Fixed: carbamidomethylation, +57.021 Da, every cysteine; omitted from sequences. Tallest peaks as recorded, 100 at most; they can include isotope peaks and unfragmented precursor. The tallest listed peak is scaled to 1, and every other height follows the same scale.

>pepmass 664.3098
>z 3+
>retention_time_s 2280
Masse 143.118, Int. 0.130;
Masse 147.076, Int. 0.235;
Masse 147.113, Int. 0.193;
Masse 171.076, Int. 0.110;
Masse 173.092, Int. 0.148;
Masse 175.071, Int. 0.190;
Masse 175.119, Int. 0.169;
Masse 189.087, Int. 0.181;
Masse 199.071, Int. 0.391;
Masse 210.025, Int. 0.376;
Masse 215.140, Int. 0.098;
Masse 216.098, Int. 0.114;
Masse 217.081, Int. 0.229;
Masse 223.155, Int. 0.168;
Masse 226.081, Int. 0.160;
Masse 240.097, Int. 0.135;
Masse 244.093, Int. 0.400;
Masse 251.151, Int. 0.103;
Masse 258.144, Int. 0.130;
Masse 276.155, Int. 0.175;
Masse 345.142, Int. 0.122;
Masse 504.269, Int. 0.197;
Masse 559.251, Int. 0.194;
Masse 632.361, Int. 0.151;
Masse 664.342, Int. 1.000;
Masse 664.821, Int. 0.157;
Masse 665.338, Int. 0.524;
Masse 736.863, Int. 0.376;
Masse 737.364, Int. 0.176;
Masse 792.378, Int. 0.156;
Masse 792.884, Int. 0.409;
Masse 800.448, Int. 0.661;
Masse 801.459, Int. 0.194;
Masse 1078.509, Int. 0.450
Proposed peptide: SSSEQGPSSSEQPAKVEEK 90%
Formula: C80H131N23O36; Theoretical neutral mass: 1989.9127 Da; Share of listed intensity explained: 46%; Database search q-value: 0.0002; From protein: Solute carrier family 2, facilitated glucose transporter member 5 (slc2a3a, A0A8M2B5Y7); Position in protein: 536-554; Neutral mass: 1989.908 Da; Order not fixed by the main ion series: S3-Q5, G6-Q12, P13-A14, V16-E17
Ion assignments: 147.076 a2, 147.113 y1, 175.071 b2, 189.087 int. SE-CO, 199.071 int. SE-H2O, 217.081 int. SE, 244.093 b3-H2O, 258.144 y2-H2O, 276.155 y2, 345.142 int. SEQ, 504.269 y4, 632.361 y5, 736.863 y14^2, 737.364 y14^2 iso1, 792.378 y15-NH3^2, 800.448 y7

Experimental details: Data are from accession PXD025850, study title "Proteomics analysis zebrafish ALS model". Sample origin: Danio rerio. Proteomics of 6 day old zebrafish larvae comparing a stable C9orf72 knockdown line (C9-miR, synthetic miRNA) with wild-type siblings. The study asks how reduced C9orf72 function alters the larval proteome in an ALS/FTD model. Conditions of this sample: material: whole larvae; time: 6 days post fertilization. Protease: trypsin. The spectra were recorded on Q Exactive.